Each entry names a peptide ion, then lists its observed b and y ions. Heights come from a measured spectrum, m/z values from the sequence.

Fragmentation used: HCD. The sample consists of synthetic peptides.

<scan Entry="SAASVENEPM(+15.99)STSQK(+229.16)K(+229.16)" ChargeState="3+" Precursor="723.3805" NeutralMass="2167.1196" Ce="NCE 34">
<mzs>159.0764 230.1135 317.1456 376.2757 416.2140 474.8158 525.3396 568.8556 690.8997 755.4210 788.3421 812.4424 876.9637 926.4980 970.0140 1005.5325</mzs>
<intensities>18 12 8 4 3 5 3 8 100 19 4 28 44 10 7 4</intensities>
<ann>"b(2)" "b(3)" "b(4)" "y(1)" "b(5)" "y(4)^2+" "y(5)^2+" "y(6)^2+" "y(8)^2+" "y(9)^2+" "b(8)" "y(10)^2+" "y(11)^2+" "y(12)^2+" "y(13)^2+" "y(14)^2+"</ann>
</scan>

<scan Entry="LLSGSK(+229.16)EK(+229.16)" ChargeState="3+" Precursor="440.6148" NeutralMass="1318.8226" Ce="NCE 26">
<mzs>227.1754 314.2074 376.2757 431.7917 475.3078 503.8185 505.3183 547.3345 603.8765</mzs>
<intensities>8 2 3 3 4 11 3 100 11</intensities>
<ann>"b(2)" "b(3)" "y(1)" "y(3)^2+" "y(4)^2+" "y(5)^2+" "y(2)" "y(6)^2+" "y(7)^2+"</ann>
</scan>

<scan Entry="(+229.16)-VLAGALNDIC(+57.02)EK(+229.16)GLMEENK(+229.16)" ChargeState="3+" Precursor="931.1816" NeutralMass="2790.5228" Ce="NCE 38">
<mzs>329.2386 376.2757 442.3227 490.3187 513.3598 570.3813 619.3613 641.4184 703.9075 748.4039 754.5024 868.5453 879.4443 904.9861 983.5723 992.5284 1049.5498 1096.6564</mzs>
<intensities>100 51 53 26 30 39 16 40 6 13 15 11 15 5 28 5 21 8</intensities>
<ann>"b(1)" "y(1)" "b(2)" "y(2)" "b(3)" "b(4)" "y(3)" "b(5)" "y(8)^2+" "y(4)" "b(6)" "b(7)" "y(5)" "y(11)^2+" "b(8)" "y(6)" "y(7)" "b(9)"</ann>
</scan>

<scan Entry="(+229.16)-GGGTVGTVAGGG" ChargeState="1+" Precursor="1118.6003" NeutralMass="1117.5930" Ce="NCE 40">
<mzs>133.0608 190.0822 261.1194 287.1917 344.2131 401.2346 502.2823 601.3507 658.3721 759.4199 858.4882 929.5254 986.5468</mzs>
<intensities>2 2 2 19 16 39 100 36 61 39 8 3 2</intensities>
<ann>"y(2)" "y(3)" "y(4)" "b(1)" "b(2)" "b(3)" "b(4)" "b(5)" "b(6)" "b(7)" "b(8)" "b(9)" "b(10)"</ann>
</scan>

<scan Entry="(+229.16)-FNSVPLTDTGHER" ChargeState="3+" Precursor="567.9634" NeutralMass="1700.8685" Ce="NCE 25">
<mzs>175.1190 300.1484 304.1616 357.6619 377.2386 408.1858 441.2205 464.7278 491.2816 498.2419 513.2542 578.3136 599.2896 677.3820 714.3165 815.3642 887.5188 928.4483 1025.5011 1103.5934</mzs>
<intensities>2 5 2 3 1 10 2 2 6 8 100 75 15 98 18 44 7 13 70 2</intensities>
<ann>"y(1)" "y(5)^2+" "y(2)" "y(6)^2+" "b(1)" "y(7)^2+" "y(3)" "y(8)^2+" "b(2)" "y(4)" "y(9)^2+" "b(3)" "y(5)" "b(4)" "y(6)" "y(7)" "b(6)" "y(8)" "y(9)" "b(8)"</ann>
</scan>

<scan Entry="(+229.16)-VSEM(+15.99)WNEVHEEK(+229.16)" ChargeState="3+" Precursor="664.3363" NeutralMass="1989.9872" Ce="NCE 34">
<mzs>329.2386 376.2757 386.2136 416.2707 435.7478 500.2691 505.3183 545.3132 557.2905 634.3609 650.3302 679.3240 692.3486 723.8479 743.8453 771.4199 808.3666 831.8852 870.4882 878.4280 992.4709 999.5308 1113.5737 1121.5134 1220.5819</mzs>
<intensities>12 28 100 6 16 5 56 18 3 96 4 7 31 1 2 72 2 2 13 10 4 5 2 16 7</intensities>
<ann>"b(1)" "y(1)" "y(4)^2+" "b(2)" "y(5)^2+" "y(6)^2+" "y(2)" "b(3)" "y(7)^2+" "y(3)" "y(8)^2+" "b(9)^2+" "b(4)" "y(9)^2+" "b(10)^2+" "y(4)" "b(11)^2+" "y(11)^2+" "y(5)" "b(5)" "b(6)" "y(6)" "y(7)" "b(7)" "b(8)"</ann>
</scan>

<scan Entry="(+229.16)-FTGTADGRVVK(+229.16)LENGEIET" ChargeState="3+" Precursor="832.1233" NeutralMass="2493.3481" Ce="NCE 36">
<mzs>120.0655 249.1081 377.2386 478.2863 518.2747 535.3077 636.3555 707.3926 795.9720 822.4195 836.9752 917.0353 974.0568 980.5311 1002.5676 1009.0418 1059.5657 1067.0889</mzs>
<intensities>9 3 24 10 8 7 13 8 4 100 67 6 6 5 5 4 13 23</intensities>
<ann>"y(1)" "y(2)" "b(1)" "b(2)" "b(8)^2+" "b(3)" "b(4)" "b(5)" "b(11)^2+" "b(6)" "y(13)^2+" "b(13)^2+" "b(14)^2+" "y(16)^2+" "b(15)^2+" "y(17)^2+" "y(18)^2+" "b(16)^2+"</ann>
</scan>

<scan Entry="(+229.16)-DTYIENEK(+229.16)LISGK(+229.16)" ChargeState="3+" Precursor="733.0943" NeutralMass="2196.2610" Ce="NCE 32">
<mzs>376.2757 433.2972 520.3292 633.4133 726.3928 746.4974 782.9348 839.4768 882.9929 1451.7782</mzs>
<intensities>7 22 66 43 100 18 38 7 3 1</intensities>
<ann>"y(1)" "y(2)" "y(3)" "y(4)" "b(8)^2+" "y(5)" "b(9)^2+" "b(10)^2+" "b(11)^2+" "b(8)"</ann>
</scan>

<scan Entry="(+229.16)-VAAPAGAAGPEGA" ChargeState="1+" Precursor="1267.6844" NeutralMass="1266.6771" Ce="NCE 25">
<mzs>329.2386 400.2757 430.1932 471.3128 501.2303 639.4027 696.4242 767.4613 797.3788 838.4984 868.4159 895.5199 939.4531 1121.6152 1178.6367</mzs>
<intensities>13 21 7 70 6 33 16 67 100 74 24 59 22 34 14</intensities>
<ann>"b(1)" "b(2)" "y(5)" "b(3)" "y(6)" "b(5)" "b(6)" "b(7)" "y(10)" "b(8)" "y(11)" "b(9)" "y(12)" "b(11)" "b(12)"</ann>
</scan>

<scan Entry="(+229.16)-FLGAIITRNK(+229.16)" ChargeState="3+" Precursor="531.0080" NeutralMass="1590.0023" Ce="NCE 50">
<mzs>323.7135 374.2374 376.2757 377.2386 430.7794 490.3227 547.3442 551.3527 607.8928 618.3813 646.4198 731.4653 747.4675 844.5494 860.5515 945.5970 973.6356 1044.6727 1101.6942 1214.7782</mzs>
<intensities>2 1 25 55 1 56 100 4 2 94 1 26 3 6 3 4 2 1 5 3</intensities>
<ann>"y(3)^2+" "y(4)^2+" "y(1)" "b(1)" "y(5)^2+" "b(2)" "b(3)" "b(8)^2+" "y(9)^2+" "b(4)" "y(3)" "b(5)" "y(4)" "b(6)" "y(5)" "b(7)" "y(6)" "y(7)" "y(8)" "y(9)"</ann>
</scan>

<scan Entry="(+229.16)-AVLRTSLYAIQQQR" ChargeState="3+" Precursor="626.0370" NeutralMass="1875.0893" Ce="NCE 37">
<mzs>175.1190 301.2073 303.1775 335.2341 336.6930 385.7579 400.2757 429.2740 431.2361 485.8160 513.3598 559.2947 567.3477 602.8662 659.4082 672.3787 682.3757 723.4375 738.9177 743.4158 787.4668 788.4519 851.4961 906.4792 1019.5632 1106.5953 1133.6880 1204.7251 1207.6429 1317.8092 1445.8678</mzs>
<intensities>64 14 7 24 3 5 26 7 16 12 16 33 37 100 70 36 6 53 8 62 26 18 24 64 19 20 6 15 27 8 3</intensities>
<ann>"y(1)" "b(1)" "y(2)" "b(4)^2+" "y(5)^2+" "b(5)^2+" "b(2)" "b(6)^2+" "y(3)" "b(7)^2+" "b(3)" "y(4)" "b(8)^2+" "b(9)^2+" "b(10)^2+" "y(5)" "y(11)^2+" "b(11)^2+" "y(12)^2+" "y(6)" "b(12)^2+" "y(13)^2+" "b(13)^2+" "y(7)" "y(8)" "y(9)" "b(8)" "b(9)" "y(10)" "b(10)" "b(11)"</ann>
</scan>

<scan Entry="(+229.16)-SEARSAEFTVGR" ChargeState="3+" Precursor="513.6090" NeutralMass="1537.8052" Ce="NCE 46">
<mzs>175.1190 232.1404 317.2022 331.2088 337.1952 380.7112 416.2297 432.2565 446.2448 480.7510 511.7725 517.2819 547.2911 554.2852 579.3250 604.8091 611.8124 654.3433 682.8540 708.3675 779.4046 866.4366 960.4948 1107.5632 1208.6108</mzs>
<intensities>100 32 34 27 24 8 15 42 76 80 2 33 22 17 52 9 3 1 5 23 23 36 5 3 2</intensities>
<ann>"y(1)" "y(2)" "b(1)" "y(3)" "b(4)^2+" "b(5)^2+" "b(6)^2+" "y(4)" "b(2)" "b(7)^2+" "y(9)^2+" "b(3)" "y(10)^2+" "b(8)^2+" "y(5)" "b(9)^2+" "y(11)^2+" "b(10)^2+" "b(11)^2+" "y(6)" "y(7)" "y(8)" "b(7)" "b(8)" "b(9)"</ann>
</scan>

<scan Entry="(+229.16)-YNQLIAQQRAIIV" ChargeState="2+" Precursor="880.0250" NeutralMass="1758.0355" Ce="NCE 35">
<mzs>231.1703 393.2336 507.2765 571.3926 635.3350 672.8829 699.4512 708.4015 748.4191 764.9435 821.4855 827.5098 861.5032 898.5469 932.5403 1011.6309 1060.5989 1124.7150 1188.6575 1252.7736 1366.8165</mzs>
<intensities>18 40 29 11 51 100 8 75 57 81 41 13 69 33 38 31 22 20 11 10 33</intensities>
<ann>"y(2)" "b(1)" "b(2)" "y(5)" "b(3)" "b(9)^2+" "y(6)" "b(10)^2+" "b(4)" "b(11)^2+" "b(12)^2+" "y(7)" "b(5)" "y(8)" "b(6)" "y(9)" "b(7)" "y(10)" "b(8)" "y(11)" "y(12)"</ann>
</scan>